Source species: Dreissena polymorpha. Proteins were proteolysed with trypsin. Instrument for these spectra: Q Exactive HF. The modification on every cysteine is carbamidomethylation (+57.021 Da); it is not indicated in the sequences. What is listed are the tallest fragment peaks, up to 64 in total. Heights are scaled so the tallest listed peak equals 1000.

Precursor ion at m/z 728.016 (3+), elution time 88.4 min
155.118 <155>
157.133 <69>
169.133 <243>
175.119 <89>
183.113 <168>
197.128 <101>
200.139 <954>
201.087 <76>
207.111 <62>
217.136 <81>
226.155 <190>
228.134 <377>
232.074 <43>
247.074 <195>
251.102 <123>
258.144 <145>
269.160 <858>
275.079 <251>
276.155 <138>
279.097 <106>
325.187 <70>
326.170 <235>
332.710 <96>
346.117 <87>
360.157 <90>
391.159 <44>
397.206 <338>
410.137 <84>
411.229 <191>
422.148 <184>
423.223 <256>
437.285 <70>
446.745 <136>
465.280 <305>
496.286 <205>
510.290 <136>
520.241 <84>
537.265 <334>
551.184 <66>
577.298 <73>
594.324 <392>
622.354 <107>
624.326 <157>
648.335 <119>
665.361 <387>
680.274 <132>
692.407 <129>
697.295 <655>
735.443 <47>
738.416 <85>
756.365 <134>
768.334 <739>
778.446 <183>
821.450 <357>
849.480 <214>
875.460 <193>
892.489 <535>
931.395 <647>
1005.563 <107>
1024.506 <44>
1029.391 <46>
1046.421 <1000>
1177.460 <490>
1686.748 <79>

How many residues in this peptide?
18 residues long.

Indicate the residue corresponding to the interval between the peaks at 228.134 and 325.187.
For a gap of 97.053, the match is proline (P), with residue mass 97.053.

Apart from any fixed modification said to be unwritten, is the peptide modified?
Yes, modified as follows: carbamylation on K4.

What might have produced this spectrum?
NLPK[+43.0058]PVDALMEYACNFEK - 90%

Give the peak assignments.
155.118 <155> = ?
157.133 <69> = ?
169.133 <243> = ?
175.119 <89> = ?
183.113 <168> = ?
197.128 <101> = ?
200.139 <954> = a2
201.087 <76> = ?
207.111 <62> = ?
217.136 <81> = ?
226.155 <190> = ?
228.134 <377> = b2
232.074 <43> = ?
247.074 <195> = ?
251.102 <123> = ?
258.144 <145> = y2-H2O
269.160 <858> = ?
275.079 <251> = ?
276.155 <138> = y2
279.097 <106> = ?
325.187 <70> = b3
326.170 <235> = ?
332.710 <96> = ?
346.117 <87> = int. ACN
360.157 <90> = ?
391.159 <44> = int. NFE
397.206 <338> = ?
410.137 <84> = ?
411.229 <191> = ?
422.148 <184> = int. CNF
423.223 <256> = y3
437.285 <70> = ?
446.745 <136> = ?
465.280 <305> = int. PK[+43.0058]PV
496.286 <205> = b4
510.290 <136> = ?
520.241 <84> = y4-NH3
537.265 <334> = y4
551.184 <66> = ?
577.298 <73> = ?
594.324 <392> = ?
622.354 <107> = ?
624.326 <157> = ?
648.335 <119> = ?
665.361 <387> = ?
680.274 <132> = y5-NH3
692.407 <129> = b6
697.295 <655> = y5
735.443 <47> = ?
738.416 <85> = ?
756.365 <134> = ?
768.334 <739> = y6
778.446 <183> = ?
821.450 <357> = ?
849.480 <214> = ?
875.460 <193> = ?
892.489 <535> = ?
931.395 <647> = y7
1005.563 <107> = ?
1024.506 <44> = ?
1029.391 <46> = ?
1046.421 <1000> = ?
1177.460 <490> = ?
1686.748 <79> = y14

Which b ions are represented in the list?
b2, b3, b4 and b6.

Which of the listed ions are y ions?
y2, y3, y4, y5, y6, y7 and y14.

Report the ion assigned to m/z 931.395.
That peak, m/z 931.395, is y7: the last 7 residues (YACNFEK), charge 1+.

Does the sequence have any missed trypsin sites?
There are none.